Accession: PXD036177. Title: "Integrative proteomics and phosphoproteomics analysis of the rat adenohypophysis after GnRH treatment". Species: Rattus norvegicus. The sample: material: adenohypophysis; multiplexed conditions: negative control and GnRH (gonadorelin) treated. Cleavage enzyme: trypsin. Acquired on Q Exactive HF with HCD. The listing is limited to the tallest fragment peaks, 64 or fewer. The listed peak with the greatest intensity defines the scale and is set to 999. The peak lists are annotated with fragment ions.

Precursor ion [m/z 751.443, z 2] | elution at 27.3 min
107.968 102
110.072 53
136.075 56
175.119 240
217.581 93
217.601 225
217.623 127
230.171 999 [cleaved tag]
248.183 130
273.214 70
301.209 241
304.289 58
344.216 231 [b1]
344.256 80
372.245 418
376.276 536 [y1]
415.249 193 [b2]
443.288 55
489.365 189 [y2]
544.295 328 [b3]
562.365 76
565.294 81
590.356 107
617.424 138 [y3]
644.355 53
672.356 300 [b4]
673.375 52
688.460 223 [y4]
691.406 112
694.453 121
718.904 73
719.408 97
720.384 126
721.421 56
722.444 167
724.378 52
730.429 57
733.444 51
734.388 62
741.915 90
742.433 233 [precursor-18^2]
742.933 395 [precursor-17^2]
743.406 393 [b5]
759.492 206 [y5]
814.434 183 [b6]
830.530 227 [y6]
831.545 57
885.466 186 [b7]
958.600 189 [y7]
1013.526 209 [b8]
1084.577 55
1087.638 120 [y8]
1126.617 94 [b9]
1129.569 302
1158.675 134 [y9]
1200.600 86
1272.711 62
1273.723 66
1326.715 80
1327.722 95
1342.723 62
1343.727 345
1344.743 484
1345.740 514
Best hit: [+229.1629]-NAEQAAAQLK[+229.1629], very strong, 99%
Monoisotopic mass: 1500.8666 Da; Intensity explained: 51%; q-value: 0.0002; Source protein: Kinectin 1 (Ktn1, A0A8I6A4W2); Taxon: Rattus norvegicus